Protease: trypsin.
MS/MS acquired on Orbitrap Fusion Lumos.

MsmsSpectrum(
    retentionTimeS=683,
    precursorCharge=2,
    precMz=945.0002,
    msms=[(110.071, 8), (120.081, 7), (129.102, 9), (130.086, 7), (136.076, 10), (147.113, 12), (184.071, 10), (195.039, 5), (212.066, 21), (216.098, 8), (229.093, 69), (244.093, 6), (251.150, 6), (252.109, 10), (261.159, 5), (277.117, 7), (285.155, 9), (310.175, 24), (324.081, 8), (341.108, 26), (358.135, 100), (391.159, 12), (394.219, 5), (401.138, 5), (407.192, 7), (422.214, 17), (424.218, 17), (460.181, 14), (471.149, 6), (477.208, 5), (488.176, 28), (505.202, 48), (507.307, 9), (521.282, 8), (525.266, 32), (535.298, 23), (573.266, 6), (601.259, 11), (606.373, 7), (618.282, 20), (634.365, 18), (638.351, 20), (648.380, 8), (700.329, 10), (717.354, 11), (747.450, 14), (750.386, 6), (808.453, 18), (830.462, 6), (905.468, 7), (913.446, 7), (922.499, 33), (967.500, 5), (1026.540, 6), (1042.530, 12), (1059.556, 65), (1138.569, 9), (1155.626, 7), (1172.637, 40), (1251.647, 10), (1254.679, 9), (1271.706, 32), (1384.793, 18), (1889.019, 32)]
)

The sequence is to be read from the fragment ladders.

With m/z 945.0002 and charge 2+, the precursor has a neutral mass of 1887.986 Da.

y series | from C-terminus | start H2O + H+ (19.018):
y1 147.113: +128.095 = K
y2 310.175: +163.062 = Y
y3 424.218: +114.043 = N
y4 525.266: +101.048 = T
y5 638.351: +113.085 = L/I
y7 808.453: +170.102 = a gap that could be A + V, or G + L/I
y8 922.499: +114.046 = N
y9 1059.556: +137.057 = H
y10 1172.637: +113.081 = L/I
y11 1271.706: +99.069 = V
y12 1384.793: +113.087 = L/I
Going from the last y ion to the whole peptide (MH+): 504.20 = residues not identified by this step

The b ions, taken from the N-terminus, build up from a proton (1.007):
b2 229.093: +228.086 = a gap that could be M + P, or N + N
b3 358.135: +129.042 = E
b4 505.202: +147.067 = F
b5 618.282: +113.080 = L/I
b6 717.354: +99.072 = V
b8 967.500: +250.146 = a gap that could be H + L/I
b10 1138.569: +171.069 = a gap that could be G + N
b11 1251.647: +113.078 = L/I

The complement of y 808.453 lies 57.02 from b 1138.569: G

These steps get as far as (228.086 Da)EFLVLHNGLLTNYK, leaving the gaps open. Mass does not tell L from I, so L stands for either.

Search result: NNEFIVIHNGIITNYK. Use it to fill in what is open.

228.086 = NN (calculated 228.086)
Whole peptide: calculated 1887.984 Da, measured 1887.986.

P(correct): 99%
Labelled peaks: 110.07 (imm. H), 120.08 (imm. F), 129.10 (y1-H2O), 130.09 (y1-NH3), 136.08 (imm. Y), 147.11 (y1), 212.07 (b2-NH3), 216.10 (internal TN), 229.09 (b2), 244.09 (internal NE), 251.15 (internal IH), 252.11 (internal HN), 261.16 (internal FI), 277.12 (internal EF), 285.16 (internal NGI), 310.18 (y2), 341.11 (b3-NH3), 358.14 (b3), 391.16 (internal NEF), 407.19 (y3-NH3), 422.21 (internal IHNG), 424.22 (y3), 477.21 (a4), 488.18 (b4-NH3), 505.20 (b4), 521.28 (y9-H2O++), 525.27 (y4), 601.26 (b5-NH3), 618.28 (b5), 638.35 (y5), 700.33 (b6-NH3), 717.35 (b6), 808.45 (y7), 905.47 (y8-NH3), 922.50 (y8), 967.50 (b8), 1042.53 (y9-NH3), 1059.56 (y9), 1138.57 (b10), 1172.64 (y10), 1251.65 (b11), 1254.68 (y11-NH3), 1271.71 (y11), 1384.79 (y12)